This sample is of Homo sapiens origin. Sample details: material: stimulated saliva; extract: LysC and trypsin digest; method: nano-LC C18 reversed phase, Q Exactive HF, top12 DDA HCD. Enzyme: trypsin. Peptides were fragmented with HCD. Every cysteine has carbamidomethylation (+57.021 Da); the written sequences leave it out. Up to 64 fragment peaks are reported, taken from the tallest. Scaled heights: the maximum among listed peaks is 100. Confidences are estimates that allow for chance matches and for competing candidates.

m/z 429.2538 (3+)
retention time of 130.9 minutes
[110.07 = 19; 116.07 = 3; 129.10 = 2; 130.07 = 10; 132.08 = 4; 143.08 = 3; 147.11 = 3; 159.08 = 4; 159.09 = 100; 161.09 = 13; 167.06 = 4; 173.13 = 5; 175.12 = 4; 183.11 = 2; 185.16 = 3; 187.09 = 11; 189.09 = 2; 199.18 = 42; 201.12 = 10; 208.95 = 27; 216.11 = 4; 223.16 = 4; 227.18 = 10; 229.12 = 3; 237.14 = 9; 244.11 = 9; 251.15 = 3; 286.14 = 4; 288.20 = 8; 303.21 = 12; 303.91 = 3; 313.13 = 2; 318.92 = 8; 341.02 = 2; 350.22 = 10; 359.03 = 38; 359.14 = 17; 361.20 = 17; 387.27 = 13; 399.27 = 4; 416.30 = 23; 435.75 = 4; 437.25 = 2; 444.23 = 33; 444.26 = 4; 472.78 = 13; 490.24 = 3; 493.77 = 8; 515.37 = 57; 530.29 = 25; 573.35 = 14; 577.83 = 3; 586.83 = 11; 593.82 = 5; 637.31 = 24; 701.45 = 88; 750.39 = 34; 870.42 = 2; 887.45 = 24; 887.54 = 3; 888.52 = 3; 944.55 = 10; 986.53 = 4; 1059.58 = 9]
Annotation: y1-H2O 129.10, y1 147.11, imm. W 159.09, a2 199.18, LD-CO internal 201.12, GW-CO internal 216.11, b2 227.18, LD internal 229.12, GW internal 244.11, LDG internal 286.14, y2 303.21, DGW internal 359.14, y3-NH3 399.27, y3 416.30, y6-NH3++ 435.75, y6++ 444.26, y7++ 472.78, y4 515.37, y8++ 530.29, y9-H2O++ 577.83, y9++ 586.83, y5 701.45, y7 944.55, y8 1059.58
Ranked matches:
* LLDGWWVIRK	99%
Modified residues: none; Chemical formula: C63H96N16O13; Calculated monoisotopic mass: 1284.7343 Da; Matched intensity: 55%; Cleavages seen: 9 of 9; Neutral mass: 1284.740 Da